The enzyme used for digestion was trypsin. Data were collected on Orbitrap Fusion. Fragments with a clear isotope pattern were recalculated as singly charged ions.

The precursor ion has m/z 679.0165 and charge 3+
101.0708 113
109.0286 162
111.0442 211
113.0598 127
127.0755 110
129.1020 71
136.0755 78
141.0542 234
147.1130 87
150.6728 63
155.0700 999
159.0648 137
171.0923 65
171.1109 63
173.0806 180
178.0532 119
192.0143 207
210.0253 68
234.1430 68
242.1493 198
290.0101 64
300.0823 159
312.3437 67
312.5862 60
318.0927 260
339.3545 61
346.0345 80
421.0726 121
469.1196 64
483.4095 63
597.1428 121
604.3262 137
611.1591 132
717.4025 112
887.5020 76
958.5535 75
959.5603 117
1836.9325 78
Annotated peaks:
- y1 +K, 147.1130
- y2 +S, 234.1430
- y5 +QEL, 604.3262
- y6 +L, 717.4025
- y8 +GI, 887.5020
- y9 +A, 958.5535
- b3 +DSD, 318.0927
- y1-H2O, 129.1020
- b3-H2O, 300.0823
- int AGL, 242.1493
- Q immonium, 101.0708
- Y immonium, 136.0755
Call: DSDVGYAAGLQAGILQELSK (90%)
Elemental formula: C88H143N23O32
Backbone bonds with an ion: 7 of 19
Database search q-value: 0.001
Measured neutral mass: 2034.028 Da